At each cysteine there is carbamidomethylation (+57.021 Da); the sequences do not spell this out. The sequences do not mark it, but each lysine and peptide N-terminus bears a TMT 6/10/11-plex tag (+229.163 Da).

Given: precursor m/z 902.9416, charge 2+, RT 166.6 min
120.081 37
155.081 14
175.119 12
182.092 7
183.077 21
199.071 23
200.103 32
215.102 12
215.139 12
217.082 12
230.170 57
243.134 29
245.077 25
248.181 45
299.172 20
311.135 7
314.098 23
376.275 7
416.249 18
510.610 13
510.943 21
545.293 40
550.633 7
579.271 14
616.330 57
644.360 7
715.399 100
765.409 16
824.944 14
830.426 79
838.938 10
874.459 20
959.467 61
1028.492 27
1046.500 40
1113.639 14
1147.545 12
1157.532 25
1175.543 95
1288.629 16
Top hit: WEAVDESELEAQAV
Conf.: 99%
Elemental formula: C76[13C]4H122N17[15N]O29; Calculated monoisotopic mass: 1803.8730 Da; Precursor error: -2.4 ppm; Bond coverage: 9 of 13; Observed mass: 1803.869 Da; Order taken from the database: E10-V14
Annotation: b1 (416.249); b2 (545.293); b3 (616.330); b4 (715.399); b5 (830.426); b6 (959.467); b7 (1046.500); b8 (1175.543); b9 (1288.629); y3-H2O (299.172); b7-H2O (1028.492); b8-H2O (1157.532); a8 (1147.545); internal ES-H2O (199.071); internal AQ (200.103); internal VD (215.102); internal EL-CO (215.139); internal ES (217.082); internal EL (243.134); internal DE (245.077); cleaved tag (230.170)

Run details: The sample was obtained from Homo sapiens. Experimental condition: material: lung tissue; clinical group: never-smoker lung adenocarcinoma without EGFR or ALK alteration; extract: tryptic peptides, high-pH reversed-phase fraction, global proteome; fraction: 4. The enzyme used for digestion was trypsin. Acquired on Q Exactive with HCD.